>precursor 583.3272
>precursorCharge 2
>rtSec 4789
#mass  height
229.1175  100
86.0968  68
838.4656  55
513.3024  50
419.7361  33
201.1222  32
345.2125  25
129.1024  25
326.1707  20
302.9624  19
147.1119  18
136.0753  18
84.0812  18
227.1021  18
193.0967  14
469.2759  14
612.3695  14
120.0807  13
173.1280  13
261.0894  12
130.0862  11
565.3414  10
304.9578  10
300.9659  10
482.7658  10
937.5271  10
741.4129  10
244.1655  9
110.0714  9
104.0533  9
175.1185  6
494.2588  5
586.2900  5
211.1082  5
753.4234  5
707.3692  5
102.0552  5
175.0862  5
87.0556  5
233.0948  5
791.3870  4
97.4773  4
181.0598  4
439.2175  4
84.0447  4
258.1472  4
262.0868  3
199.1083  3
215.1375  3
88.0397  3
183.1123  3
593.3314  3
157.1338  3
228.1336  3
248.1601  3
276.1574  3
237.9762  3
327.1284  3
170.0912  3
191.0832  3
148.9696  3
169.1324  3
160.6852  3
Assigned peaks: 147.1119 (y1) | 248.1601 (y2) | 345.2125 (y3) | 513.3024 (y5) | 612.3695 (y6) | 741.4129 (y7) | 838.4656 (y8) | 419.7361 (y8(2+)) | 937.5271 (y9) | 229.1175 (b2) | 129.1024 (y1-H2O) | 130.0862 (y1-NH3) | 211.1082 (b2-H2O) | 201.1222 (a2) | 199.1083 (int. PT) | 227.1021 (int. PE) | 326.1707 (int. EVP) | 494.2588 (int. PEVPA) | 84.0447 (imm E-H2O) | 84.0812 (imm K-NH3) | 102.0552 (imm E)
Proposed peptide: VEVPEVPAPTK
Confidence: confident, 99%
Mods: none; Elemental formula: C53H88N12O17; Theoretical neutral mass: 1164.6390 Da; Error: +0.7 ppm; Share of listed intensity explained: 58%; Bonds covered: 8 of 10; From protein: Ribonucleoside-diphosphate reductase large chain 1 (RNR1, P21524); Stretches of unproven order: V1-E2, P7-A8

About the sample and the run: Sample organism: Saccharomyces cerevisiae. Sample conditions: material: whole cell lysate, affinity pulldown eluate; medium: YPD; time: mid-exponential phase. Digestion was done with trypsin. MS instrument: Q Exactive.